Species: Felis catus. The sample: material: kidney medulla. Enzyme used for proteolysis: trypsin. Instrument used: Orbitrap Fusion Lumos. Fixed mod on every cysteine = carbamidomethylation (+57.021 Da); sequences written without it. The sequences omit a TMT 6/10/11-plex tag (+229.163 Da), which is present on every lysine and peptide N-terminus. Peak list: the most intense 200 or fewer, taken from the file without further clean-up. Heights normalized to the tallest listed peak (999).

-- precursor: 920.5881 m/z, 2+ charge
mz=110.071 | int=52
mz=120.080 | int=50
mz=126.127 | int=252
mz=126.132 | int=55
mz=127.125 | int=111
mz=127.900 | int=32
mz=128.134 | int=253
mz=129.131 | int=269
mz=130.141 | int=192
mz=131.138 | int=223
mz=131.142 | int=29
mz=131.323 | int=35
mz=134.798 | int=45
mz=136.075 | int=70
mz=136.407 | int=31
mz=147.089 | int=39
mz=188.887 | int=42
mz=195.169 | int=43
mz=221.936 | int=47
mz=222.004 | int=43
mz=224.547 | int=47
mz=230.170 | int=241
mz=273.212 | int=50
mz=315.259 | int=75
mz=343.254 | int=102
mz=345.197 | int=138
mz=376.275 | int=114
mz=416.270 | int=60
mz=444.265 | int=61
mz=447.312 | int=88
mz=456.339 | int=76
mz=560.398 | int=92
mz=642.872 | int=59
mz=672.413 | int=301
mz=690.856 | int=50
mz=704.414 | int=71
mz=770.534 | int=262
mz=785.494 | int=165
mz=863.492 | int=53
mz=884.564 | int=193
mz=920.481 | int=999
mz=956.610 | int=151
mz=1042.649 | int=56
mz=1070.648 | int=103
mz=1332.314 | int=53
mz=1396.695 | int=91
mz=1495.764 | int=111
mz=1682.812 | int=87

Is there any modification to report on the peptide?
No reportable modification.

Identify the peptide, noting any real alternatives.
1. ILTDIVWPIIAK (confidence 99%)

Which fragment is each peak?
672.413 is b4; 129.131 is reporter; 770.534 is y5; 128.134 is reporter; 126.127 is reporter; 230.170 is whole tag; 131.138 is reporter; 884.564 is b6; 130.141 is reporter; 785.494 is b5; 956.610 is y6; 376.275 is y1; 127.125 is reporter; 1070.648 is b7; 343.254 is b1; 560.398 is y3; 447.312 is y2; 456.339 is b2; 315.259 is a1; 1042.649 is a7; 126.132 is reporter; 131.142 is reporter